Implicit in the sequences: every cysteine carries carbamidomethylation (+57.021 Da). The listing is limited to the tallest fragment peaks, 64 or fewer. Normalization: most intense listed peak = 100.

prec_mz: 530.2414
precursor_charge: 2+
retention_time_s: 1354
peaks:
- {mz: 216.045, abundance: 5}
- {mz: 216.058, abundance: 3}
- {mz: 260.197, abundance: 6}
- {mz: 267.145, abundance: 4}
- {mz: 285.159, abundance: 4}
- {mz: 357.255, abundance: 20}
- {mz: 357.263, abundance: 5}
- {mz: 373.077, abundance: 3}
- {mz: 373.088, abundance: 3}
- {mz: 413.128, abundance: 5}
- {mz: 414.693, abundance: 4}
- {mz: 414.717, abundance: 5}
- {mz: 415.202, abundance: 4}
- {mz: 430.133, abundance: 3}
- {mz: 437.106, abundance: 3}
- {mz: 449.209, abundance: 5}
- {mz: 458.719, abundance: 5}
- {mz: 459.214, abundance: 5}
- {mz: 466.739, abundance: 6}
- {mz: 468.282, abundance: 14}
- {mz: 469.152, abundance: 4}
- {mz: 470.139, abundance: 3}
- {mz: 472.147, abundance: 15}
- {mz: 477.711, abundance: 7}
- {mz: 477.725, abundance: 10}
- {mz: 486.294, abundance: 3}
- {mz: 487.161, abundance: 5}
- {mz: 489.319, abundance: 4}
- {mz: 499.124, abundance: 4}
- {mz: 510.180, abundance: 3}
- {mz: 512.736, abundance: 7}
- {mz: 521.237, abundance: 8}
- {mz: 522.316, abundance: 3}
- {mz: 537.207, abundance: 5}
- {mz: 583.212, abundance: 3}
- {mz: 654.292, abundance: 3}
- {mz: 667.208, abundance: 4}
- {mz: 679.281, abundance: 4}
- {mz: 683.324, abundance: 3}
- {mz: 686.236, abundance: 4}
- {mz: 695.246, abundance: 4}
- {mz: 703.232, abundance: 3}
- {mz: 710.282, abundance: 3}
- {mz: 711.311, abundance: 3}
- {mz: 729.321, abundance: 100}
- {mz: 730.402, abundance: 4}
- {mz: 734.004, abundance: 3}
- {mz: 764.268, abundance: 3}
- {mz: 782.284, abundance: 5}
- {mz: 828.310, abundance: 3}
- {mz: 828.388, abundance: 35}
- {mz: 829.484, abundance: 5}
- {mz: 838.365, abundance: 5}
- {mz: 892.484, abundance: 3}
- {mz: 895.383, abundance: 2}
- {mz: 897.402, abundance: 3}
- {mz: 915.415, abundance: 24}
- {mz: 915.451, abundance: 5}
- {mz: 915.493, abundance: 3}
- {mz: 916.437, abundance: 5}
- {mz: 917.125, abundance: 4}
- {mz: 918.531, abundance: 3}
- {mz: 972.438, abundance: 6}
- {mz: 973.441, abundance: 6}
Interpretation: SGSVY(ph)EPLK (confidence 99%)
Chemical formula: C44H71N10O18P
Backbone bonds with an ion: 7 of 8
Source protein: Phosphorylase b kinase regulatory subunit beta (PHKB, Q93100)
Location: 25-33
Species: Homo sapiens
Assignments: {"260.197": "y_2", "357.255": "y_3", "373.077": "int. Y(ph)E", "414.693": "y_6++", "449.209": "y_7-H2O++", "468.282": "y_4-H2O", "472.147": "int. VY(ph)E", "477.725": "y_8-H2O++", "486.294": "y_4", "487.161": "int. GSVY(ph)", "521.237": "parent-H2O++", "583.212": "int. Y(ph)EPL", "703.232": "b_6", "711.311": "y_5-H2O", "729.321": "y_5", "782.284": "b_7-H2O", "828.388": "y_6", "897.402": "y_7-H2O", "915.415": "y_7", "972.438": "y_8", "973.441": "y_8 M+1"}

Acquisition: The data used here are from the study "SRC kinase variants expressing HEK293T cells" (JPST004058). Sample: Homo sapiens. Recorded for this sample: strain: HEK293T; material: cell lysate; extract: TiO2 phosphopeptide enrichment. Proteolytic enzyme: trypsin.